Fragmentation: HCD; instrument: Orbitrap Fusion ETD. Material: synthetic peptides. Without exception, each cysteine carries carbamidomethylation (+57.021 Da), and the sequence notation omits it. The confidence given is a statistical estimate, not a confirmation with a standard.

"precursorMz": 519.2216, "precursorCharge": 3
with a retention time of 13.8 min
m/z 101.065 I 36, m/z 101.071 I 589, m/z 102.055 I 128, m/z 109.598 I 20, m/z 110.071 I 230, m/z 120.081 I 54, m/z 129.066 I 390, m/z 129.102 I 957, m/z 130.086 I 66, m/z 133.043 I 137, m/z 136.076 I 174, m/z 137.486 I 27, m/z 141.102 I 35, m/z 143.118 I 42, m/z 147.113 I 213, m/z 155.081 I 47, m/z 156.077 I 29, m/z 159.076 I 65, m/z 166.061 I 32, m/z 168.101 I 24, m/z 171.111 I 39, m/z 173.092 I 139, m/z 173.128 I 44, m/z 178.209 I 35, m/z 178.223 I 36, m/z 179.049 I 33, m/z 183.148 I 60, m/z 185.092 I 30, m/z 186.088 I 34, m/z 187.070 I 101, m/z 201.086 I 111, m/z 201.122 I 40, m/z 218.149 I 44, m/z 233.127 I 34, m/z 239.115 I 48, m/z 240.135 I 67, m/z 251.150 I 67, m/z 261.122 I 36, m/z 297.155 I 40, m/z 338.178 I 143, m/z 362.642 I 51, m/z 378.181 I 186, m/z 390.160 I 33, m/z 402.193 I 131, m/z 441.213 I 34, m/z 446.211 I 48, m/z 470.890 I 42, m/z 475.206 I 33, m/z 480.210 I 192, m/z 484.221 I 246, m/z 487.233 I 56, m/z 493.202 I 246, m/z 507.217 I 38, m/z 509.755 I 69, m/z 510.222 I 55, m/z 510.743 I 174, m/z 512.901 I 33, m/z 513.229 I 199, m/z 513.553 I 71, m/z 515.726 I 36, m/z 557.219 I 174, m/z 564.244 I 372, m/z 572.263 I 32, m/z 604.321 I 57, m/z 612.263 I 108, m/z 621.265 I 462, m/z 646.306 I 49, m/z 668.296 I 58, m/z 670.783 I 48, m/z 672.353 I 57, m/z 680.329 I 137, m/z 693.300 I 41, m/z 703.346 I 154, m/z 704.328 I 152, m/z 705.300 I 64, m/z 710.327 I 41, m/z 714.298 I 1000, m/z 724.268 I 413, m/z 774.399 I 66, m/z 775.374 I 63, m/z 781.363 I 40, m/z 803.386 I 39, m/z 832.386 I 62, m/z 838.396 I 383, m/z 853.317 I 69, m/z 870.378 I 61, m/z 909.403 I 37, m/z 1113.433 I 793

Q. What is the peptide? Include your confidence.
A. {"GAGEKPYECADCAK": "99%"}

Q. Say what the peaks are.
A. 101.065 y2-NH3++ | 101.071 a2 | 102.055 imm E | 129.066 b2 | 129.102 y1-H2O | 130.086 y1-NH3 | 133.043 imm C(cam) | 136.076 imm Y | 147.113 y1 | 159.076 GE-CO internal | 186.088 b3 | 187.070 GE internal | 201.122 y2-NH3 | 218.149 y2 | 233.127 PY-CO internal | 261.122 PY internal | 362.642 y6++ | 378.181 y3 | 390.160 PYE internal | 475.206 y4-H2O | 493.202 y4 | 513.553 parent-NH3+++ | 557.219 y9++ | 564.244 y5 | 612.263 y10-H2O++ | 621.265 y10++ | 703.346 b7 | 714.298 y12++ | 724.268 y6 | 832.386 b8 | 853.317 y7 | 1113.433 y9

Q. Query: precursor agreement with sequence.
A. The calculated value is m/z 519.2220, and the resulting error is -0.8 ppm.